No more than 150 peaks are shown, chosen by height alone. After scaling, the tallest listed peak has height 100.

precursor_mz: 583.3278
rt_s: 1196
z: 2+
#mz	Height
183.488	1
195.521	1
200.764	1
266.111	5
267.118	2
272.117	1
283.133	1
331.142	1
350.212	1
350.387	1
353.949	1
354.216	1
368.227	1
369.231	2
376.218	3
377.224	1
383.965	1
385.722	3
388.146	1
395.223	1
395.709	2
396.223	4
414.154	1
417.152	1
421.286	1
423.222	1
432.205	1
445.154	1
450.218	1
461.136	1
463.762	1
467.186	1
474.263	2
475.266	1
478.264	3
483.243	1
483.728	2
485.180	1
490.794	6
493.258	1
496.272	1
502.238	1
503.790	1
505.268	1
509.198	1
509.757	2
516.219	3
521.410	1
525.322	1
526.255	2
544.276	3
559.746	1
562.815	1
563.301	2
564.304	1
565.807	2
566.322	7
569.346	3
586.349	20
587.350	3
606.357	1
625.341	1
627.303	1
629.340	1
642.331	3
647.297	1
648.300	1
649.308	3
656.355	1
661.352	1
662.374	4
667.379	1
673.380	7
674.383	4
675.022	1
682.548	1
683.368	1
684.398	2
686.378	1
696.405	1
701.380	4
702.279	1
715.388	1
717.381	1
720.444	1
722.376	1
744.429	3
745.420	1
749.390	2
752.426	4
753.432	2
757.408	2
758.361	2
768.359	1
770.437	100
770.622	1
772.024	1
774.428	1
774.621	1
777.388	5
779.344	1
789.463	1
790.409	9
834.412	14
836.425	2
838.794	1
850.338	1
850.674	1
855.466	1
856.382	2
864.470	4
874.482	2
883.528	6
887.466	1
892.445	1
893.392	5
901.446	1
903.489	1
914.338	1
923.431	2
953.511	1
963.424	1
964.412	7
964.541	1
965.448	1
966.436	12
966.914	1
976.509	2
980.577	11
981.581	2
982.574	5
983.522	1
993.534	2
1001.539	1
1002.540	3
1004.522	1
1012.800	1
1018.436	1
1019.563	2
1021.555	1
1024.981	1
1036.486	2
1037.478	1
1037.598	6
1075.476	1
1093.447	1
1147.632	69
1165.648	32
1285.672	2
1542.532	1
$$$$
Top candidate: QGPLPSPITQK, 99%
Formula: C52H88N14O16; Matched intensity: 44%; Bonds covered: 8 of 10; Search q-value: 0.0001; Protein: Pkinase-domain-containing protein (PDIGIT_LOCUS14877, A0A9W4XZ86); Protein's organism: Periconia digitata; Residues the ladder does not order: P7-I8, T9-Q10
Matched peaks: 376.22 y3 +TQK, 586.35 y5 +PI, 673.38 y6 +S, 770.44 y7 +P, 385.72 y7^2, 883.53 y8 +L, 980.58 y9 +P, 490.79 y9^2, 1037.60 y10 +G, 396.22 b4, 1019.56 b10, 656.36 y6-17, 752.43 y7-18, 266.11 b3-17, 1001.54 b10-18, 368.23 a4, 1165.65 p, 496.27 internal PSPIT, 377.22 y3 iso1, 587.35 y5 iso1, 674.38 y6 iso1, 753.43 y7-18 iso1, 981.58 y9 iso1

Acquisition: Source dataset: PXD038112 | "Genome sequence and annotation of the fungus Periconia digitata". The sample was prepared from Periconia digitata. Experimental condition: strain: Y3 (CNCM I-4278); material: mycelium. Digestion of the proteins employed trypsin. The experiment used timsTOF Pro as its mass spectrometer.